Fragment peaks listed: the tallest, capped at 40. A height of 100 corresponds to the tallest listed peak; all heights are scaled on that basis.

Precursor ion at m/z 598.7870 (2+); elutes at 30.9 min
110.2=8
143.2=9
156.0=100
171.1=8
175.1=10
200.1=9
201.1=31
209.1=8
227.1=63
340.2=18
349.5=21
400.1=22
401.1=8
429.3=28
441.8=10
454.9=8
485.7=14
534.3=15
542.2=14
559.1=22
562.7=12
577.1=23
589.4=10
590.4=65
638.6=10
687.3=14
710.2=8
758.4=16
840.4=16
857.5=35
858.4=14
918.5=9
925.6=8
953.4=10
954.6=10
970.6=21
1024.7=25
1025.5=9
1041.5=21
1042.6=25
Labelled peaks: 156.0 y1, 227.1 y2, 340.2 y3, 638.6 y7, 441.8 y9^2, 200.1 b1, 559.1 b4, 687.3 b6, 758.4 b7, 857.5 b8, 429.3 b8^2, 970.6 b9, 1041.5 b10, 209.1 y2-H2O, 542.2 b4-NH3, 840.4 b8-NH3, 953.4 b9-NH3, 110.2 imm. H, 858.4 b8 M+1
Interpretation: [Carbamyl]-RDEDGAAVIAH (0.55)

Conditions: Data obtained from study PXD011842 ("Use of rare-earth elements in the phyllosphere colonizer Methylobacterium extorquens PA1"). The origin of the sample is Methylorubrum extorquens PA1. Sample conditions: strain: PA1; material: bacterial cells. Digestion: trypsin. Fragmentation: HCD; instrument: Orbitrap Fusion. Expect fragment mass errors of up to 0.5 m/z.